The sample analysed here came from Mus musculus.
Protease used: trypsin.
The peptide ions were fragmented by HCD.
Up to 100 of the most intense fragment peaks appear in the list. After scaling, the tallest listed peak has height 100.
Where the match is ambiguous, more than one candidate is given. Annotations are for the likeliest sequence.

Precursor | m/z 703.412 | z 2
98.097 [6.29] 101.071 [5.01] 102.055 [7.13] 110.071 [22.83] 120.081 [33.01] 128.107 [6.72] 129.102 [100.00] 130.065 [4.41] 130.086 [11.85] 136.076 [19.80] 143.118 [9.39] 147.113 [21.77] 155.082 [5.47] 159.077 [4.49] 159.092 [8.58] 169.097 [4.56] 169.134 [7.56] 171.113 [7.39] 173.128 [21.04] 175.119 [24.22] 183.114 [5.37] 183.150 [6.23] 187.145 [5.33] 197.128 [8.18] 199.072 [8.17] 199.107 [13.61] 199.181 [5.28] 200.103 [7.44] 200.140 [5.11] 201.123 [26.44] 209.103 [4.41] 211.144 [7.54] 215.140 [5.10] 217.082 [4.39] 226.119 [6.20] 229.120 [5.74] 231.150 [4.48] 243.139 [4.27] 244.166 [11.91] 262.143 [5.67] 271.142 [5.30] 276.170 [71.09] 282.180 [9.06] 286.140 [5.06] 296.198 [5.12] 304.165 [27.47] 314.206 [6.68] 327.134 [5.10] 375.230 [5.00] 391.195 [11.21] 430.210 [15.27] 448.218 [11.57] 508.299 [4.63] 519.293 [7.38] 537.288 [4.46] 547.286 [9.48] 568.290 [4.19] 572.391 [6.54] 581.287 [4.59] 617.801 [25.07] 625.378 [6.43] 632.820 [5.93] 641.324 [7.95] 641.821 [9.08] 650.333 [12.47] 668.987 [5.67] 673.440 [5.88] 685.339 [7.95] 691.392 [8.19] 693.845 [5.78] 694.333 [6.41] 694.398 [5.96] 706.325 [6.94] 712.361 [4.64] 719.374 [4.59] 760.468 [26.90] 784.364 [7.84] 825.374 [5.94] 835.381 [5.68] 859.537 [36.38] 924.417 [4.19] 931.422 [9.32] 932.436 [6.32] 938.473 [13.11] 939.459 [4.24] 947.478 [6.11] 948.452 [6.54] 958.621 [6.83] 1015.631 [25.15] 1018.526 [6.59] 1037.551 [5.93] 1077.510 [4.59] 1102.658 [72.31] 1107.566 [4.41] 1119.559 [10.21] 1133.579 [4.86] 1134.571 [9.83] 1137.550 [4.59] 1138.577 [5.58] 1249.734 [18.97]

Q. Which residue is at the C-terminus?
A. R = arginine.

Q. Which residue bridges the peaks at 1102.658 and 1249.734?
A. Measured gap 147.076 versus residue mass 147.068: a match to phenylalanine (F).

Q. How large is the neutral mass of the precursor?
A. 1404.809 Da, from (m/z − 1.00728) × 2.

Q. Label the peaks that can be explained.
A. 175.119: y1+ +R, 572.391: y5+, 673.440: y6+ +T, 760.468: y7+ +S, 859.537: y8+ +V, 958.621: y9+ +V, 1015.631: y10+ +G, 1102.658: y11+ +S, 1249.734: y12+ +F, 625.378: y12++, 304.165: b2+ +[Carbamidomethyl]-VF, 391.195: b3+ +S, 448.218: b4+ +G, 547.286: b5+ +V, 430.210: b4-H2O+, 129.102: a1+, 276.170: a2+, 519.293: a5+, 694.398: precursor-H2O++, 143.118: internal-GL-CO, 159.077: internal-TG, 171.113: internal-GL, 120.081: Imm-F

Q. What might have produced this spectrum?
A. [Carbamidomethyl]-VFSGVVSTGLKVR, very likely, 85%; other, long shot, 15%

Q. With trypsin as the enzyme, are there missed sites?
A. 1, C-terminal to K11.

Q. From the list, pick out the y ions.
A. y1, y5, y6, y7, y8, y9, y10, y11 and y12.

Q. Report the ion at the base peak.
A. The annotation at m/z 129.102 is a1+, which stands for the first residue (V), charge 1+, minus CO.